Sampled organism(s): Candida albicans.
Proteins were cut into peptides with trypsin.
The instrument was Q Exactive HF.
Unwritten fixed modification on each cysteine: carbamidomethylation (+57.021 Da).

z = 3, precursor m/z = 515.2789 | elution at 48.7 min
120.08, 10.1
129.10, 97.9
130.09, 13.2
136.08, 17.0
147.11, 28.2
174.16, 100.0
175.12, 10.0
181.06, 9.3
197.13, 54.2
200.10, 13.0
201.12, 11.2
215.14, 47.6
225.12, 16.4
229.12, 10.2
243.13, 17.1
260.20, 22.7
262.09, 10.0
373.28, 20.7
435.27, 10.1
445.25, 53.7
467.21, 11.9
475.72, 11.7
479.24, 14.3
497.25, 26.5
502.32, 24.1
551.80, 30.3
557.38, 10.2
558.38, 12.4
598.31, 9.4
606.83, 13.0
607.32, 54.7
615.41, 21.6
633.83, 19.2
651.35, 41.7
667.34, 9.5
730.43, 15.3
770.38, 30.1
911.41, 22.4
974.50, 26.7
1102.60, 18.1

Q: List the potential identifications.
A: ELAQKDEDLEILK
Posterior probability: 0.99

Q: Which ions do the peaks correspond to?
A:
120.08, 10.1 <?>
129.10, 97.9 <y1-H2O>
130.09, 13.2 <y1-NH3>
136.08, 17.0 <?>
147.11, 28.2 <y1>
174.16, 100.0 <?>
175.12, 10.0 <?>
181.06, 9.3 <?>
197.13, 54.2 <?>
200.10, 13.0 <AQ internal>
201.12, 11.2 <DL-CO internal>
215.14, 47.6 <a2>
225.12, 16.4 <b2-H2O>
229.12, 10.2 <DL internal>
243.13, 17.1 <b2>
260.20, 22.7 <y2>
262.09, 10.0 <?>
373.28, 20.7 <y3>
435.27, 10.1 <?>
445.25, 53.7 <?>
467.21, 11.9 <?>
475.72, 11.7 <?>
479.24, 14.3 <y8-NH3++>
497.25, 26.5 <?>
502.32, 24.1 <y4>
551.80, 30.3 <y9++>
557.38, 10.2 <?>
558.38, 12.4 <?>
598.31, 9.4 <?>
606.83, 13.0 <y10-H2O++>
607.32, 54.7 <y10-NH3++>
615.41, 21.6 <y5>
633.83, 19.2 <?>
651.35, 41.7 <y11++>
667.34, 9.5 <b6-H2O>
730.43, 15.3 <y6>
770.38, 30.1 <?>
911.41, 22.4 <b8-H2O>
974.50, 26.7 <y8>
1102.60, 18.1 <y9>

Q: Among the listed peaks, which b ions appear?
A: b2.

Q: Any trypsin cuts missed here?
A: The chain stayed uncut after K5, which makes 1.

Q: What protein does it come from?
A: Endoplasmic reticulum transmembrane protein (CAALFM_C202410WA, A0A1D8PGL1), residues 157 to 169.

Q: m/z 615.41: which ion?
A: The signal at m/z 615.41 is annotated y5: the last 5 residues (LEILK), charge 1+.